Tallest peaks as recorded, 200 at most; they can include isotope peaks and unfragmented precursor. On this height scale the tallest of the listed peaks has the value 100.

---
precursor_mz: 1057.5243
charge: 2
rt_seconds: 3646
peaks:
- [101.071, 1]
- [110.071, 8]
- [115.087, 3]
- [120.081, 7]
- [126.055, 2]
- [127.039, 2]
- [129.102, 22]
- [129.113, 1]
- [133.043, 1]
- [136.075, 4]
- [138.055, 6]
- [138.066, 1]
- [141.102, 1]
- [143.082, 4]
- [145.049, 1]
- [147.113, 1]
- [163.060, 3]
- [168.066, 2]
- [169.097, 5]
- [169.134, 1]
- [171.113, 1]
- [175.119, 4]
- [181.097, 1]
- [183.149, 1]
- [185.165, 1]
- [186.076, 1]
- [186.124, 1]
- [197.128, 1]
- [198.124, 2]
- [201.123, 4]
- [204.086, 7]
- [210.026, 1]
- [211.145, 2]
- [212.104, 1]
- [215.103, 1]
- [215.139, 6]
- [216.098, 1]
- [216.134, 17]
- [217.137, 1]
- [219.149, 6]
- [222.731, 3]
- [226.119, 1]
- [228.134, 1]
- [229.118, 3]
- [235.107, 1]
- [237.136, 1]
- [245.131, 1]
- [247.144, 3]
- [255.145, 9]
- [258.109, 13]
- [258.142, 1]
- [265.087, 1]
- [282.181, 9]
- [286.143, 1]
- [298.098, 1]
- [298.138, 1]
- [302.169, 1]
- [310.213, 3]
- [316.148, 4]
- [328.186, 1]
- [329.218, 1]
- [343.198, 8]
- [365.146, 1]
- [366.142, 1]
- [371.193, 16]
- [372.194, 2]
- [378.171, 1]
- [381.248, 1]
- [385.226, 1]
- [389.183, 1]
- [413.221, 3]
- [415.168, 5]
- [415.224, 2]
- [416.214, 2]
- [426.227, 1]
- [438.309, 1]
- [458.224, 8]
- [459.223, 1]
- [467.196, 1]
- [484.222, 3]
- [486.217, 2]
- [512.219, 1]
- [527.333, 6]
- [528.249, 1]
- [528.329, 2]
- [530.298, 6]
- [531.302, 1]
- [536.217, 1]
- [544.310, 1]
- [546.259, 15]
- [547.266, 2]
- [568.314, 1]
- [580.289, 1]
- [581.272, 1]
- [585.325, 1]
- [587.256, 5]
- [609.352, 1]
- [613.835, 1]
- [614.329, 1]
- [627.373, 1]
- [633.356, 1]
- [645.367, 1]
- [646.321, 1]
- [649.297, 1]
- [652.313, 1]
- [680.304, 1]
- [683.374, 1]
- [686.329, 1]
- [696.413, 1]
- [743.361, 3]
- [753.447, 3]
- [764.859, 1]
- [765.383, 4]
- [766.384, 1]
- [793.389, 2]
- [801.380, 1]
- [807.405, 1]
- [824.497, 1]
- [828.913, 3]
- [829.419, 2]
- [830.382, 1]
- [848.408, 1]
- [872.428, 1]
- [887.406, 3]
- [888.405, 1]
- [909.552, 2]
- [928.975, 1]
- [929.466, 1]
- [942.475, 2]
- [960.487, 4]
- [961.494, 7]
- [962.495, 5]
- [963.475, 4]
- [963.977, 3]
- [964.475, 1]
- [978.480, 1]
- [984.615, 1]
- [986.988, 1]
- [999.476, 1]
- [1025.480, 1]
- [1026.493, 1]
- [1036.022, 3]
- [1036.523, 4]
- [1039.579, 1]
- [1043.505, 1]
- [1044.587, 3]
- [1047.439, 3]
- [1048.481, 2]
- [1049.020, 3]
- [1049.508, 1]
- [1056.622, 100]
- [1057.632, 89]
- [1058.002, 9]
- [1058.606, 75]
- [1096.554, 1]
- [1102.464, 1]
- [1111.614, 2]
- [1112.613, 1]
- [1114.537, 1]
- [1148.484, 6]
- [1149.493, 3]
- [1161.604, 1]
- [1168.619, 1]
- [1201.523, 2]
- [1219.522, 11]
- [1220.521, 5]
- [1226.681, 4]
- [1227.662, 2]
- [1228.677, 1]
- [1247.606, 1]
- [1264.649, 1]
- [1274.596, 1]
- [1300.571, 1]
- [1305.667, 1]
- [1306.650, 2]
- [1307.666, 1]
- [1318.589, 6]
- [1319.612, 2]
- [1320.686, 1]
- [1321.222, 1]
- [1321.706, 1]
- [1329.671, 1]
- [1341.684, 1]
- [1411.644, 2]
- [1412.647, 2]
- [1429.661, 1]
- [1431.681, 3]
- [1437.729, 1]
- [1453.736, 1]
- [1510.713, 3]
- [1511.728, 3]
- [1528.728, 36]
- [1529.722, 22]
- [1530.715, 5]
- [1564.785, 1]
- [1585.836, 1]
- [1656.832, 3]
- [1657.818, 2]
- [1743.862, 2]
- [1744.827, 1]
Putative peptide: [Carbamyl]-VDLSKPLVATC[Carbamidomethyl]GSGVTAC[Carbamidomethyl]HV
Estimated probability: 99%
Monoisotopic mass: 2113.0296 Da
Share of listed intensity explained: 31%
Protein's organism: Homo sapiens
Peak labels: y2+ 255.145, y4+ 486.217, y5+ 587.256, y6+ 686.329, y7+ 743.361, y8+ 830.382, y9+ 887.406, y10+ 1047.439, y11+ 1148.484, y12+ 1219.522, y13+ 1318.589, y14+ 1431.681, y15+ 1528.728, y15++ 764.859, y16+ 1656.832, y16++ 828.913, y17+ 1743.862, y17++ 872.428, y18++ 928.975, b1+ 143.082, b2+ 258.109, b3+ 371.193, b4+ 458.224, b6+ 683.374, b11++ 614.329, y2-H2O+ 237.136, y12-H2O+ 1201.523, y13-H2O+ 1300.571, y15-H2O+ 1510.713, b5-H2O+ 568.314, a1+ 115.087, a3+ 343.198, parent-NH3++ 1049.020, int VA 171.113, int PL-CO 183.149, int SK-H2O 198.124, int LS 201.123, int PL 211.145, int SK 216.134, int DL 229.118, int C[Carbamidomethyl]H 298.098, int PLV 310.213, int LSK 329.218, int PLVA 381.248, int KPLV 438.309, imm(H) 110.071, imm(C(cam)) 133.043, int SK isotope 217.137, b3+ isotope 372.194, b4+ isotope 459.223, y16++ isotope 829.419, y9+ isotope 888.405, y11+ isotope 1149.493, y12+ isotope 1220.521, y15-H2O+ isotope 1511.728, y15+ isotope 1529.722, y15+ 2nd isotope 1530.715

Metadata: The sample was sourced from Homo sapiens. Sample conditions: material: liver tissue; method: LC-MS/MS, Q Exactive HF. The data were collected using HCD fragmentation.